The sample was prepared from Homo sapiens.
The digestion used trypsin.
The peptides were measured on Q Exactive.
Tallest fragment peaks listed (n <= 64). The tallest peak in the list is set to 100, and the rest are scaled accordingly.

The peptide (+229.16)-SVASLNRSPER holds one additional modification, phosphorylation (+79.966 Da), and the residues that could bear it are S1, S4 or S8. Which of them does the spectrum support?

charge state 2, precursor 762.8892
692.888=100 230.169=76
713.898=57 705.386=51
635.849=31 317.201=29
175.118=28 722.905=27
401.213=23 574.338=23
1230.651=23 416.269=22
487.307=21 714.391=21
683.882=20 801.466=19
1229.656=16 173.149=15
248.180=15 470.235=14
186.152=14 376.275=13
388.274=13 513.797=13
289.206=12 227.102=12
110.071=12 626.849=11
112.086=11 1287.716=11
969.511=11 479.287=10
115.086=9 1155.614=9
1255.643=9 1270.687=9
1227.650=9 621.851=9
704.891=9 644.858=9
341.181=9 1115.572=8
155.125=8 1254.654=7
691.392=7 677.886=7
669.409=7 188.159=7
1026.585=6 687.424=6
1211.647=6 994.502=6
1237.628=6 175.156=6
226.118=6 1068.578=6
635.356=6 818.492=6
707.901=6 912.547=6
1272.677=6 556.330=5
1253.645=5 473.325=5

Compatible with b7(2+) at 479.287, b4 at 574.338 and b6 at 801.466: S8. Not compatible: S4. Placement on S8 fits b1 at 317.201, b2 at 416.269 and b4 at 574.338; placement on S1 does not. S8 bears the modification, and the peptide is (+229.16)-SVASLNRS(+79.97)PER.

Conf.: confident
Peak labels:
175.118,y1
401.213,y3
317.201,b1
416.269,b2
487.307,b3
574.338,b4
687.424,b5
801.466,b6
479.287,b7(2+)
470.235,y4-98
556.330,b4-18
669.409,b5-18
1026.585,b8-98
513.797,b8-98(2+)
626.849,b10-98(2+)
289.206,a1
388.274,a2
713.898,precursor-98(2+)
112.086,immonium R-17
230.169,tag ion